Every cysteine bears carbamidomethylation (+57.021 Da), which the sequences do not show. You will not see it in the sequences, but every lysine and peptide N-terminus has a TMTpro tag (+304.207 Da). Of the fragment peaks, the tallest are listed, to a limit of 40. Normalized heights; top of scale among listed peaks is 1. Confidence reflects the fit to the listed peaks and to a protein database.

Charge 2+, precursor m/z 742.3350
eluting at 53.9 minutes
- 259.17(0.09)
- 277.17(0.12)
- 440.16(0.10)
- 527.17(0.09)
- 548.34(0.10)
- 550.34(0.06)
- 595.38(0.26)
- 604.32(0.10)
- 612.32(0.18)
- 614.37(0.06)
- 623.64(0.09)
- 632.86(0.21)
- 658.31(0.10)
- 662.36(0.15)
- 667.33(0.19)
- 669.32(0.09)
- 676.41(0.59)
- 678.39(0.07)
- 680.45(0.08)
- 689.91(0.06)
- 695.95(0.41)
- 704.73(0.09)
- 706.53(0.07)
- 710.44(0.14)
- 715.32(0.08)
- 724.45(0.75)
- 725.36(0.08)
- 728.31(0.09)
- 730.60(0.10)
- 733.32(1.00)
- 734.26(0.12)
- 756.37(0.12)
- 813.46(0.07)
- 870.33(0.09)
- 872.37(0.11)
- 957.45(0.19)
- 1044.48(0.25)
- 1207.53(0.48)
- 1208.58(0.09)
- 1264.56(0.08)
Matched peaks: 277.17 [y4], 440.16 [y5 +Y], 527.17 [y6 +S], 614.37 [y7 +S], 728.31 [y9 +GG], 872.37 [y11 +GS], 612.32 [b3 +GSY], 669.32 [b4 +G], 756.37 [b5 +S], 813.46 [b6 +G], 870.33 [b7 +G], 957.45 [b8 +S], 1044.48 [b9 +S], 1207.53 [b10 +Y], 1264.56 [b11 +G], 259.17 [y4-H2O], 733.32 [precursor-H2O++], 1208.58 [b10 M+1]
Best candidate: GSYGSGGSSYGSGG
ID confidence: 0.99
Intensity explained: 46% | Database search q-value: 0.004 | Protein match: Keratin, type II cytoskeletal 1 (KRT1, P04264) | Protein's organism: Homo sapiens | Specificity: one end was not made by the enzyme | Residues whose order the peaks leave open: G1-Y3, S12-G14

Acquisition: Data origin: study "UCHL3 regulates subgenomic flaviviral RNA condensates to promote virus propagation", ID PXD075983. The sample analysed here came from Homo sapiens. The study asks which host proteins associate with Zika virus subgenomic flaviviral RNA (sfRNA) during infection. HEK293 cells expressing a BoxB-tagged sfRNA or a control RNA motif together with the BASU biotin ligase were infected with Zika virus or mock-infected, and biotinylated proteins were captured on streptavidin and quantified by isobaric-labelled LC-MS/MS. Conditions of this sample: strain: HEK293; material: streptavidin pulldown of cell lysate; extract: biotinylated proteins (BASU proximity labelling, streptavidin enrichment); mixed conditions: ZIKV sfRNA-BoxB or control RNA motif, Zika virus or mock infection. Digested with trypsin. The measurements used Q Exactive HF as the mass spectrometer and CID for fragmentation. MS2 resolution: low (0.5 m/z tolerance).